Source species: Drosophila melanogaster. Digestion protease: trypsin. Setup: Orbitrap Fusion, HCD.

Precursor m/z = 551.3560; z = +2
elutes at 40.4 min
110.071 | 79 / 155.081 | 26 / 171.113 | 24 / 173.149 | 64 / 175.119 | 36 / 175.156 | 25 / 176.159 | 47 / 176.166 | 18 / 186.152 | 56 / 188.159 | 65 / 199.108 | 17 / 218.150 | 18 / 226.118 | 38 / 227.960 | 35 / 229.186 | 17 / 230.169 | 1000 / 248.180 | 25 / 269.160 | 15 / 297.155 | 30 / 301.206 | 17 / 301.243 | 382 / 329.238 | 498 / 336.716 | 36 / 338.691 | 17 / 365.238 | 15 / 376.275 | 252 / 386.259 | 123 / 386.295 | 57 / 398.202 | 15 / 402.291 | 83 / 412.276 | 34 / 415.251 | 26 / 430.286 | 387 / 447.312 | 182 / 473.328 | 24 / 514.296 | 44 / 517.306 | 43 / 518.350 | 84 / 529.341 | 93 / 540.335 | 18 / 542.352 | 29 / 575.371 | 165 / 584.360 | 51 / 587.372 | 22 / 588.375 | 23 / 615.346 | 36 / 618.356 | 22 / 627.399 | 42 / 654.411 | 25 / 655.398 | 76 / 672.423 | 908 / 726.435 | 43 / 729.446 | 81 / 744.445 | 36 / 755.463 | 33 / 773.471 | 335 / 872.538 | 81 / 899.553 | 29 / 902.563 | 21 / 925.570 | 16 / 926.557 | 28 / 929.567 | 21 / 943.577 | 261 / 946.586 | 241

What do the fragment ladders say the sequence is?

The neutral mass is 1100.697 Da for the 2+ precursor at m/z 551.3560.

From a start of water plus a proton (19.018), the y ions read from the C-terminal end:
y1 376.275: +357.257 = K(+229.16)
y2 447.312: +71.037 = A
y3 518.350: +71.038 = A
y4 575.371: +57.021 = G
y5 672.423: +97.052 = P
y6 773.471: +101.048 = T
Taking the last y ion from MH+ leaves 328.23 = V with the terminal +229.16

b ladder, read from the N-terminal end, beginning with a proton (1.007):
b1 329.238: +328.231 = V with the terminal +229.16
b2 430.286: +101.048 = T
b4 584.360: +154.074 = a gap consistent with G + P
b5 655.398: +71.038 = A
b6 726.435: +71.037 = A
Delta (MH+ - H2O - last b): 357.26 = K(+229.16)

Answer: the peptide is [+229.1629]-VTPGAAK[+229.1629], with calculated mass 1100.696 Da.

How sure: confident, 99%
Peaks accounted for: 230.169 -> intact tag, 672.423 -> y5, 329.238 -> b1, 430.286 -> b2, 301.243 -> a1, 773.471 -> y6, 376.275 -> y1, 447.312 -> y2, 575.371 -> y4, 518.350 -> y3, 402.291 -> a2, 655.398 -> b5, 584.360 -> b4, 726.435 -> b6, 627.399 -> a5, 226.118 -> internal PGA, 336.716 -> y5^2, 412.276 -> b2-H2O, 755.463 -> y6-H2O, 297.155 -> internal PGAA, 542.352 -> prec-H2O^2, 155.081 -> internal PG, 171.113 -> internal TP-CO, 199.108 -> internal TP